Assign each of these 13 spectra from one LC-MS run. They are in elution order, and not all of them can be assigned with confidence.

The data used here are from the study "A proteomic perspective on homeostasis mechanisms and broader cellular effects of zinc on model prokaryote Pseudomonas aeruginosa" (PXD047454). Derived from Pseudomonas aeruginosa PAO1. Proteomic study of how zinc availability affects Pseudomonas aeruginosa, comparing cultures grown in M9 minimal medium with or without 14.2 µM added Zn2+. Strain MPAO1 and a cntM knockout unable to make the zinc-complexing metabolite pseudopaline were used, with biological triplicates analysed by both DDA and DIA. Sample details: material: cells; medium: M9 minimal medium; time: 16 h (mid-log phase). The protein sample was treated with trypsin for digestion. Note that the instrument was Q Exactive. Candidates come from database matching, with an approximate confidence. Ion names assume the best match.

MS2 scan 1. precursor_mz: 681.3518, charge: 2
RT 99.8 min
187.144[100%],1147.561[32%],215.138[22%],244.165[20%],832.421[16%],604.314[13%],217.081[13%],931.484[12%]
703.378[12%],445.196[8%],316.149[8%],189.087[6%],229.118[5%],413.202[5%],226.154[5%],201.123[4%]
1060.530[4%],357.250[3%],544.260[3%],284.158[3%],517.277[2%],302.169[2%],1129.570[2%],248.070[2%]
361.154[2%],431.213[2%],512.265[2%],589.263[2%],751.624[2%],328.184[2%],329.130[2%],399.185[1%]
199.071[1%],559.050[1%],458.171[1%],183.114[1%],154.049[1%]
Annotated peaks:
* 183.11 = IS-H2O internal
* 187.14 = a2
* 189.09 = SE-CO internal
* 199.07 = SE-H2O internal
* 201.12 = IS internal
* 215.14 = b2
* 217.08 = SE internal
* 226.15 = y2-H2O
* 229.12 = EV internal
* 244.17 = y2
* 248.07 = SC(+57.02) internal
* 284.16 = b3-H2O
* 302.17 = b3
* 316.15 = SEV internal
* 328.18 = VEV internal
* 357.25 = y3
* 361.15 = SC(+57.02)L internal
* 413.20 = b4-H2O
* 431.21 = b4
* 512.27 = b5-H2O
* 517.28 = y4
* 604.31 = y5
* 703.38 = y6
* 832.42 = y7
* 931.48 = y8
* 1060.53 = y9
* 1147.56 = y10
Candidates:
1) TISEVEVSC(+57.02)LPK | 99%
Backbone bonds with an ion: 9 of 11
Cleavage: one end was not made by the enzyme
Residues the ladder does not order: T1-I2, P11-K12

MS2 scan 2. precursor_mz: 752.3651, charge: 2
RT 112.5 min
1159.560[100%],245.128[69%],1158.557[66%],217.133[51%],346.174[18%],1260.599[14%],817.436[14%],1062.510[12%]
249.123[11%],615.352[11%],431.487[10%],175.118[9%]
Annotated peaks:
* 175.12 = y1
* 217.13 = a2
* 245.13 = b2
* 249.12 = FT internal
* 346.17 = b3
* 615.35 = y5
* 817.44 = y7
* 1158.56 = y10
Candidates:
1) PFTPEDMAAIQQR | 90%
Backbone bonds with an ion: 5 of 12
Residues the ladder does not order: P1-F2, P4-D6, M7-A8, A9-Q12

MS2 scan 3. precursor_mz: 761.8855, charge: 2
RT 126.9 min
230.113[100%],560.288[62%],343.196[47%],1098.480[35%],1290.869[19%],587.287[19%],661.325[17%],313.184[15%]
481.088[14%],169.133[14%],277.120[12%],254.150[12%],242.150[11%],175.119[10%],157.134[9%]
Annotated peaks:
* 230.11 = b2
* 242.15 = QL internal
* 277.12 = FE internal
* 343.20 = b3
* 560.29 = y6
* 661.33 = y7
Candidates:
1) TQLLFEETPGMAGK picked at isotope +1 | 45%
2) TQLIFEETPGMAGK picked at isotope +1 | 45%
Leucine and isoleucine cannot be told apart here.

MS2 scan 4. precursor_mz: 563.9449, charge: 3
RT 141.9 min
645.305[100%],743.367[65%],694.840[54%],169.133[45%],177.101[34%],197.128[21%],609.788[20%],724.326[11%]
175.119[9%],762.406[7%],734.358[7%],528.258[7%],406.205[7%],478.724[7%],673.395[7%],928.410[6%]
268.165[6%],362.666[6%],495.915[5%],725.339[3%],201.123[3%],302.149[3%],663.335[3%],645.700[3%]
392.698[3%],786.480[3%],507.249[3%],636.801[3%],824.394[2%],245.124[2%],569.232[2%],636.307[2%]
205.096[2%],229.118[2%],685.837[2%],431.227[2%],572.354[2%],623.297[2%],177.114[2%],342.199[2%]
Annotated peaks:
* 169.13 = PV-CO internal
* 175.12 = y1
* 177.10 = a2
* 197.13 = PV internal
* 205.10 = b2
* 245.12 = y2-NH3
* 268.17 = PVA internal
* 302.15 = b3
* 406.21 = y4
* 431.23 = PVAY internal
* 478.72 = y10 2+
* 495.92 = y15 3+
* 507.25 = y5
* 528.26 = y11 2+
* 609.79 = y12 2+
* 636.31 = y13-H2O 2+
* 645.31 = y13 2+
* 663.34 = y7
* 685.84 = y14-H2O 2+
* 694.84 = y14 2+
* 734.36 = y15-H2O 2+
* 743.37 = y15 2+
* 762.41 = y8
* 928.41 = b9
Candidates:
1) GFPVAYVGDVVGTGSSR and a sodium ion in place of a proton (+21.982 Da), position not fixed by the fragments | 90%

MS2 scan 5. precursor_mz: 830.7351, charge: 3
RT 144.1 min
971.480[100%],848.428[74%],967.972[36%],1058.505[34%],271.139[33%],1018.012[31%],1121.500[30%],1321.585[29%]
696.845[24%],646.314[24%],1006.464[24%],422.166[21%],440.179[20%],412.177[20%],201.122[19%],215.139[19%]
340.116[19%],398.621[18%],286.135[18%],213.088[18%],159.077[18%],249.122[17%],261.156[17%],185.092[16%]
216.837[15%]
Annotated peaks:
* 159.08 = a2
* 185.09 = SP internal
* 201.12 = LS internal
* 213.09 = DP internal
* 215.14 = TL internal
* 261.16 = y3
* 271.14 = GNV internal
* 440.18 = b5-NH3
* 646.31 = y6
* 967.97 = y18 2+
* 971.48 = y9
* 1006.46 = b10
* 1058.51 = y10
* 1121.50 = b11
Candidates:
1) GEGNVVIDLSDPTLSPDIQEQGGK and a sodium ion in place of a proton (+21.982 Da), position not fixed by the fragments | 40%

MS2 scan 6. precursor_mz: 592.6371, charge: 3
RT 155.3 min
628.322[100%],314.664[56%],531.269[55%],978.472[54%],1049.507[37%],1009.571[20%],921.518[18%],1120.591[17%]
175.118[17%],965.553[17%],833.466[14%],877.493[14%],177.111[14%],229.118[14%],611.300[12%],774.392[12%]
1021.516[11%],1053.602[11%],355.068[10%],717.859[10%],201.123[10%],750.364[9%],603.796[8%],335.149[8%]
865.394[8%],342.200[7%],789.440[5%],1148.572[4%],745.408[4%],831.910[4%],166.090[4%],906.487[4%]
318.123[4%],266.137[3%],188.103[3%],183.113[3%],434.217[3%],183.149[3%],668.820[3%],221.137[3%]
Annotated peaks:
* 175.12 = y1
* 201.12 = a2
* 229.12 = b2
* 266.14 = y4 2+
* 314.66 = y5 2+
* 318.12 = y2-NH3
* 335.15 = y2
* 342.20 = b3
* 434.22 = y3
* 531.27 = y4
* 603.80 = y11 2+
* 611.30 = y5-NH3
* 628.32 = y5
* 717.86 = y13 2+
* 774.39 = y14 2+
* 831.91 = y15 2+
* 978.47 = b9
* 1021.52 = a10
* 1049.51 = b10
* 1148.57 = b11
Candidates:
1) LDLVEISADAVPPVC(+57.02)R and a sodium ion in place of a proton (+21.982 Da), position not fixed by the fragments | 90%

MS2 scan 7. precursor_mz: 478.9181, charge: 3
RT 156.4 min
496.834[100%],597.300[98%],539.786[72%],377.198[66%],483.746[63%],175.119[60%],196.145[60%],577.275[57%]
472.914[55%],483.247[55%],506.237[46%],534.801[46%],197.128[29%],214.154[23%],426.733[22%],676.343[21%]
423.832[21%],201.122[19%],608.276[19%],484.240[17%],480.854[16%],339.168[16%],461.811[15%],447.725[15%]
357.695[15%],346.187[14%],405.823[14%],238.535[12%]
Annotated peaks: no ion series assigned
Candidates: unidentified

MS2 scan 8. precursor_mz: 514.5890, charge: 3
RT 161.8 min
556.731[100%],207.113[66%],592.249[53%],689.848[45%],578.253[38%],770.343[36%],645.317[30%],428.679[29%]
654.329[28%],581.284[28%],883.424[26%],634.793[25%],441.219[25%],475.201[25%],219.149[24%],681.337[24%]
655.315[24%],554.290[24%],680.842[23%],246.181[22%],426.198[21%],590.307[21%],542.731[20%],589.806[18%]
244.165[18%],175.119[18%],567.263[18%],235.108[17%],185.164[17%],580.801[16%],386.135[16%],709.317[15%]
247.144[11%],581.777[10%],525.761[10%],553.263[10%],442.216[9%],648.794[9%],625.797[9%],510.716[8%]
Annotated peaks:
* 207.11 = a2
* 235.11 = b2
* 246.18 = y2
* 554.29 = y10 2+
* 580.80 = y11-H2O 2+
* 589.81 = y11 2+
* 590.31 = y11 2+ isotope
* 654.33 = y12 2+
* 680.84 = y13-H2O 2+
* 681.34 = y13-NH3 2+
* 689.85 = y13 2+
Candidates:
1) YAEAPSNIVEALVK with a calcium ion in place of two protons (+37.947 Da) (unlocalised) | 40%

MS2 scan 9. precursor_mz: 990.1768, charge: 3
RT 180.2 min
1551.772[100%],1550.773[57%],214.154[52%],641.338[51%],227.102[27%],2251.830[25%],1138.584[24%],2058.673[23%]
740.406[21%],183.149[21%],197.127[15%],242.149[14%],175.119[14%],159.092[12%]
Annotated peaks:
* 159.09 = imm. W
* 175.12 = y1
* 214.15 = a2
* 227.10 = PE internal
* 242.15 = b2
* 641.34 = y5
* 740.41 = y6
* 1550.77 = y14
* 1551.77 = y14 isotope
Candidates:
1) QLPEPLPANWSIAPAEDGEVLVSIHER picked at isotope +1 | 55%

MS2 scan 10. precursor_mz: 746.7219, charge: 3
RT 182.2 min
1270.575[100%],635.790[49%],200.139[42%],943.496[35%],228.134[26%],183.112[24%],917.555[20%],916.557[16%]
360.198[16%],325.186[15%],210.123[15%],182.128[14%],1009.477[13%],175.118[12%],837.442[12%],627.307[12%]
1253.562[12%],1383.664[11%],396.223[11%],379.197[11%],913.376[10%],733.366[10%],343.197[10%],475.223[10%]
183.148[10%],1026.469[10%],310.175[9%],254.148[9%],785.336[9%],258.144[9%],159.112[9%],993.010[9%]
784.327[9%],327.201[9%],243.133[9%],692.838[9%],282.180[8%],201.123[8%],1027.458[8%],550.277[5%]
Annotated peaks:
* 175.12 = y1
* 183.11 = SL-H2O internal
* 200.14 = a2
* 201.12 = SL internal
* 210.12 = b2-H2O
* 228.13 = b2
* 243.13 = LE internal
* 258.14 = SVA internal
* 310.18 = b3-NH3
* 327.20 = b3
* 343.20 = AASL internal
* 360.20 = y3
* 396.22 = b4-H2O
* 475.22 = y4
* 635.79 = y10 2+
* 784.33 = y6
* 913.38 = y7
* 1253.56 = y10-NH3
* 1270.58 = y10
* 1383.66 = y11
Candidates:
1) QVVSVAASLIPFLEH(+57.02)DDANR | 70%

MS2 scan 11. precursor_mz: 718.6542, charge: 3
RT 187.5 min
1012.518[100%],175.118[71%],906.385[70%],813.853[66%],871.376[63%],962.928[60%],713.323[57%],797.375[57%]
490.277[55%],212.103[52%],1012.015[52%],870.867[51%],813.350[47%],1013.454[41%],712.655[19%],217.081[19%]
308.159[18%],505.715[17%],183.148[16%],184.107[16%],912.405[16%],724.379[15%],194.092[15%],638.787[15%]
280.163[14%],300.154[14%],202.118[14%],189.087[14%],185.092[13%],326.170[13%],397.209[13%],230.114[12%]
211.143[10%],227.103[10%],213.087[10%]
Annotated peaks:
* 175.12 = y1
* 189.09 = TD-CO internal
* 202.12 = a2
* 212.10 = b2-H2O
* 213.09 = b2-NH3
* 217.08 = TD internal
* 230.11 = b2
* 300.15 = IAD internal
* 326.17 = b3-NH3
* 397.21 = b4-NH3
* 490.28 = y4
* 712.66 = precursor-H2O 3+
* 797.38 = y6
* 813.35 = y13 2+
* 813.85 = y13 2+ isotope
* 870.87 = y14 2+
* 871.38 = y14 2+ isotope
* 906.39 = y15 2+
* 912.41 = y7
* 962.93 = y16 2+
* 1013.45 = y8
Candidates:
1) QTIADAYDQLTDC(+57.02)FPFAR with a sodium ion in place of a proton (+21.982 Da) (unlocalised) | 90%

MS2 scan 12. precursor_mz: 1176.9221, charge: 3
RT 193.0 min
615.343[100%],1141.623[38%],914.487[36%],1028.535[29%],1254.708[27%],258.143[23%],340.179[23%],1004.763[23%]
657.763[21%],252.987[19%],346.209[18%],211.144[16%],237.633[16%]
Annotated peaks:
* 211.14 = PI internal
* 258.14 = y2-NH3
* 346.21 = y3
* 615.34 = y6
* 914.49 = y9
* 1028.54 = y10
* 1141.62 = y11
* 1254.71 = y12
Candidates:
1) GYPIEQLAEKSDYLETC(+57.02)YLLLNGELPTAAQK picked at isotope +1 | 50%
2) GYPIEQ(+0.98)LAEKSDYLETC(+57.02)YLLLNGELPTAAQK | 10%
The extra dalton could be deamidation or an isotope peak.

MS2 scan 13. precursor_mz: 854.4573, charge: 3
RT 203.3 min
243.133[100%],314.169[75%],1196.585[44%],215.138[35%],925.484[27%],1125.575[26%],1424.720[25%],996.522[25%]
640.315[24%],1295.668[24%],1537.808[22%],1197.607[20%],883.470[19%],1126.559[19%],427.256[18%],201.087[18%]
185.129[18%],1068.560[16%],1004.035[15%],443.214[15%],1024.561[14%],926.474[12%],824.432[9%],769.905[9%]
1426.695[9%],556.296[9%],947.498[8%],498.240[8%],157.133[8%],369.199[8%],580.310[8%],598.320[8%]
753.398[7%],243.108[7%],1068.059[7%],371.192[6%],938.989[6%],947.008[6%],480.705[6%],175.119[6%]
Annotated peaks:
* 157.13 = AL-CO internal
* 175.12 = y1
* 185.13 = AL internal
* 201.09 = EA internal
* 215.14 = a2
* 243.11 = QN internal
* 243.13 = b2
* 314.17 = b3
* 369.20 = y2
* 371.19 = ELQ internal
* 427.26 = b4
* 443.21 = EALE internal
* 498.24 = y3
* 556.30 = b5
* 640.32 = y5
* 753.40 = y6
* 824.43 = y7
* 925.48 = y8
* 947.01 = y17 2+
* 996.52 = y9
* 1024.56 = b9
* 1068.06 = y19 2+
* 1068.56 = y19 2+ isotope
* 1125.58 = y10
* 1196.59 = y11
* 1295.67 = y12
* 1424.72 = y13
* 1537.81 = y14
Candidates:
1) IEALELQNLLEVAEATAIAAEH(+57.02)R | 75%